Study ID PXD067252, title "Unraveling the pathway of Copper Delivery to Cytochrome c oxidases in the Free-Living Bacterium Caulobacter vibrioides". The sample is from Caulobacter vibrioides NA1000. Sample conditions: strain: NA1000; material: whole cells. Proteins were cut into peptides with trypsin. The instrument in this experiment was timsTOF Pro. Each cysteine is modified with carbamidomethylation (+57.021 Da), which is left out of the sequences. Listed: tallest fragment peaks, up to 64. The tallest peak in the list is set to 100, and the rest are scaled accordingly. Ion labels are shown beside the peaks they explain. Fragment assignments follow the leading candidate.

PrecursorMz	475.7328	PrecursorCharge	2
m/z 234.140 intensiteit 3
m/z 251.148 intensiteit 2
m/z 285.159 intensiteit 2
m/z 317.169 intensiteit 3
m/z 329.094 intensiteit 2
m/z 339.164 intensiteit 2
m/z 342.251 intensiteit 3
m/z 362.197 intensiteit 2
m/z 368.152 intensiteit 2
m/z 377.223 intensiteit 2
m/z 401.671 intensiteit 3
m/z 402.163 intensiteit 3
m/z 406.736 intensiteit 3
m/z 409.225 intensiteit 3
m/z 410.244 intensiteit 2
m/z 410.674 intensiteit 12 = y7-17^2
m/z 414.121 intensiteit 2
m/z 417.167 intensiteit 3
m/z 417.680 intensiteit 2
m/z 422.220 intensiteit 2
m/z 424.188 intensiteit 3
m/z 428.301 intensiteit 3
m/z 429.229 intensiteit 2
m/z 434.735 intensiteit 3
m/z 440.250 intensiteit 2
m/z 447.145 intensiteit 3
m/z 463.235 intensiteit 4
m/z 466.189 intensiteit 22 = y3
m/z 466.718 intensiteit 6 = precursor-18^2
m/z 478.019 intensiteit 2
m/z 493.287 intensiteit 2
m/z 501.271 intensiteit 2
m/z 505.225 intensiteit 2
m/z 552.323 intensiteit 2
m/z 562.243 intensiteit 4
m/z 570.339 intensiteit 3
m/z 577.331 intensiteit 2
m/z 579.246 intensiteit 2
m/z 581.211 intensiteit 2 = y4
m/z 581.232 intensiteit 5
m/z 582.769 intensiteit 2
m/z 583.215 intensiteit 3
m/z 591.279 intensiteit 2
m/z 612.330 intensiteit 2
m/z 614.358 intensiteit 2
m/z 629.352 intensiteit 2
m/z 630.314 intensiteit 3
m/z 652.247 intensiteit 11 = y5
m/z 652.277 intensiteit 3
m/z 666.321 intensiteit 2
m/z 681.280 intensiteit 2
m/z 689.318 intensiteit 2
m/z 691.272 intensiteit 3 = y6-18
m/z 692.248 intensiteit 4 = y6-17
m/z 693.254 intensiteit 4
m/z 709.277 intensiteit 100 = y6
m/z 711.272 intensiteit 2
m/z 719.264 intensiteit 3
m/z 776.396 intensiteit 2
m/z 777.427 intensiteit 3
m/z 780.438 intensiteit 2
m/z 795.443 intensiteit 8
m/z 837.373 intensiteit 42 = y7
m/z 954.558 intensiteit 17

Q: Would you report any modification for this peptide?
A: No reportable modification.

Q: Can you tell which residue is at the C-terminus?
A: Arginine [R].

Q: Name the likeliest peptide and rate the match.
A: IKGADCMR
Reliability: confident

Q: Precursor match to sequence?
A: With a calculated m/z of 475.7310, the error comes to +3.9 ppm.